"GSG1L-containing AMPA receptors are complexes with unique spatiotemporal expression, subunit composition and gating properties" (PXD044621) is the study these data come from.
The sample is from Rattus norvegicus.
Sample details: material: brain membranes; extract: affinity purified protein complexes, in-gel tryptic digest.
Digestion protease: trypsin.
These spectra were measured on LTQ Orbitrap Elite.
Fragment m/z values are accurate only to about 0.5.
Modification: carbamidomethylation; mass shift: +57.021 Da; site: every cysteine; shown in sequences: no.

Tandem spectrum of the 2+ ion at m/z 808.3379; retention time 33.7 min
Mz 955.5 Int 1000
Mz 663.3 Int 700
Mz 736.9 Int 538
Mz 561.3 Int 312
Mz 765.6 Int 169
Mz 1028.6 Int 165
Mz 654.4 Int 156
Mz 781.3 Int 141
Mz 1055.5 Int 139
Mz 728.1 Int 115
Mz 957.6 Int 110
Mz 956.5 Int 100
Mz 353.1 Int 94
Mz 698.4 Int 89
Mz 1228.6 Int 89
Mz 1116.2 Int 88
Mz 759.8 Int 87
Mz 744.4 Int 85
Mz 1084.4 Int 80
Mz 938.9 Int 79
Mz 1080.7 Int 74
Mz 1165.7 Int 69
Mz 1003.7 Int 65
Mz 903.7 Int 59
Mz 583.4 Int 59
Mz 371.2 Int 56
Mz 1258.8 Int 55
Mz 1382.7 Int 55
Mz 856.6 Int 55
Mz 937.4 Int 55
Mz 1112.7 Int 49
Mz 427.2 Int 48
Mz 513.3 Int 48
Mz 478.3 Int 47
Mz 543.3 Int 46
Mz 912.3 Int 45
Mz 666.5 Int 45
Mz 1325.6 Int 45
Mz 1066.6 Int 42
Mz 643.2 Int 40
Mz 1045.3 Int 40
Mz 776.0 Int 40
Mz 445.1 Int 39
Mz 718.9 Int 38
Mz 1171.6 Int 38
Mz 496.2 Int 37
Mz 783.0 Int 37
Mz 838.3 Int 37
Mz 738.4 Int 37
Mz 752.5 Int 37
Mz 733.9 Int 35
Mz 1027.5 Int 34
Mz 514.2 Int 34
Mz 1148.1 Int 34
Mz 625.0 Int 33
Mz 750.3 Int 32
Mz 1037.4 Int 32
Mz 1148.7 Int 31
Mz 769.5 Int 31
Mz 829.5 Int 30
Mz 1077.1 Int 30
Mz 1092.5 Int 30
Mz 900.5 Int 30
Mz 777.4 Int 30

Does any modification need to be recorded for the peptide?
Yes, namely formylation on the N-terminus.

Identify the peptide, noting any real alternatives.
[Formyl]-DFPGSEPCHPTESK
ID confidence: good

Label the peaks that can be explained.
955.5 → y8
663.3 → y12²⁺
736.9 → y13²⁺
561.3 → y5
654.4 → y12-H2O²⁺
1055.5 → b9
728.1 → y13-H2O²⁺
956.5 → y8 M+1
698.4 → y6
1228.6 → y11
1084.4 → y9
1382.7 → b12
937.4 → y8-H2O
427.2 → b4-H2O
478.3 → y8²⁺
1325.6 → y12
643.2 → b6-H2O
445.1 → b4
1171.6 → y10
1037.4 → b9-H2O

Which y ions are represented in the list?
y5, y6, y8, y9, y10, y11, y12 and y13.

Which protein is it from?
Septin-4 (Septin4, A0A096MJN4), residues 21 to 34.

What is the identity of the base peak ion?
The ion at m/z 955.5 is y8, corresponding to the last 8 residues (PCHPTESK), charge 1+.

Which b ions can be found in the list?
b4, b9 and b12.